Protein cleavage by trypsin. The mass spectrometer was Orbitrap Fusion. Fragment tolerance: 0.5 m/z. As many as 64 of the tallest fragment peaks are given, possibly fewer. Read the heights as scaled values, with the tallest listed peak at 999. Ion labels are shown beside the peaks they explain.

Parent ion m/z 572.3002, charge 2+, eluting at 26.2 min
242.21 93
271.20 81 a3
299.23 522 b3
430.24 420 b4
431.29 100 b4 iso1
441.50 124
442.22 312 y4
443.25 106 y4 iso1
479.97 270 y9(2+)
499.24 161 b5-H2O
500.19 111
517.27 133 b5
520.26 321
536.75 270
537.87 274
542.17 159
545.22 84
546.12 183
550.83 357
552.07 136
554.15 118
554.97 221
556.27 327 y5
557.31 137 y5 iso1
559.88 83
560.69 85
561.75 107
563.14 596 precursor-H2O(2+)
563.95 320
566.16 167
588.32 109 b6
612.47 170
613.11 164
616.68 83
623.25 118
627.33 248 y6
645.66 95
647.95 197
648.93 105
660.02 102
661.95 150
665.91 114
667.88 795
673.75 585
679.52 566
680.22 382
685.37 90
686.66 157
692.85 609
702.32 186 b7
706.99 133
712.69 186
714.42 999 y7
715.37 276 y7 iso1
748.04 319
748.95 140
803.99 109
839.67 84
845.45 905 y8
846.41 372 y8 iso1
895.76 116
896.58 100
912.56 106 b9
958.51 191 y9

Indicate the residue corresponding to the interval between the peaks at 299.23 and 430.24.
A gap of 131.01 fits methionine (M), residue mass 131.04.

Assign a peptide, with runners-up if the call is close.
NALMSANPLGR [confident]

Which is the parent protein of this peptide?
Holliday junction branch migration complex subunit RuvA (ruvA, A0ABT5UKV2), residues 193 to 203.